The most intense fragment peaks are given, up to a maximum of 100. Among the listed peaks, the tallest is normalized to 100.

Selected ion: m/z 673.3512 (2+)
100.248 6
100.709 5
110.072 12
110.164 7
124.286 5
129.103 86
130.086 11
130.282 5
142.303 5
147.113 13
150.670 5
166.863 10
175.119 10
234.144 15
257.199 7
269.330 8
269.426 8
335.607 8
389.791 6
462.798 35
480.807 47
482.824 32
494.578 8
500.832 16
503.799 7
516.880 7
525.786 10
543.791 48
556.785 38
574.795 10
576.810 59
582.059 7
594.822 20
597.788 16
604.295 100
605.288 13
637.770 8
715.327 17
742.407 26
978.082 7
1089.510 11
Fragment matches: 147.113: y1, 234.144: y2, 604.295: y6, 1089.510: y10, 257.199: b2, 742.407: b6, 556.785: b10²⁺, 129.103: y1-H2O, 130.086: y1-NH3, 715.327: y7-NH3
Sequence: KKEEVQPGSESK
Confidence in the match: 0.90
Not ruled out: -
Modified residues: none; Chemical formula: C56H96N16O22; Intensity explained: 42%; Bond coverage: 4 of 11; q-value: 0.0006; Observed mass: 1344.688 Da

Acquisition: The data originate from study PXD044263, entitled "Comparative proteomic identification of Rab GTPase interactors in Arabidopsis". Taxonomy: Arabidopsis thaliana. Recorded for this sample: strain: Col-0; material: roots; treatment: naphthyl acetic acid; dose: 5 µM; time: 3 days after treatment (17 days growth); medium: 0.3x Murashige and Skoog, 1% sucrose, liquid; extract: anti-GFP co-immunoprecipitation of crosslinked microsomes. Peptides were generated by digestion with trypsin. What were the spectra measured on? Q Exactive.